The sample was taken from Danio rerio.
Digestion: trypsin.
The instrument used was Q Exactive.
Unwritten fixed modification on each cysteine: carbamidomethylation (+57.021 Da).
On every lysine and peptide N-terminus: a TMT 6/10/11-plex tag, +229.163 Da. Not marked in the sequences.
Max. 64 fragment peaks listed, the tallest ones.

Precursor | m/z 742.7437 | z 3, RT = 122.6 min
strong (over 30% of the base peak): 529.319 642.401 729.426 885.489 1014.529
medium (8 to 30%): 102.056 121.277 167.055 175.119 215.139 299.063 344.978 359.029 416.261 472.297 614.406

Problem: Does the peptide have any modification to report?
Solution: Nope.

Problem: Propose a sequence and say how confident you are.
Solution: LEGIQDEIEQIALELQR [99%]

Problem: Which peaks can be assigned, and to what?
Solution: imm. E (102.056) | y1 (175.119) | y3 (416.261) | b2 (472.297) | b3 (529.319) | a4 (614.406) | b4 (642.401) | y6 (729.426) | b6 (885.489) | b7 (1014.529)

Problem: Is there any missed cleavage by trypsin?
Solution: Missed cleavages: none.

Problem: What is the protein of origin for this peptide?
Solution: Rapunzel 5 (rpz5, A8KB57), residues 73 to 89.

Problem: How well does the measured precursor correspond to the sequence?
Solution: The m/z calculates to 742.7441, so the error is -0.6 ppm.

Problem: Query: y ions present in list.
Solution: y1, y3 and y6.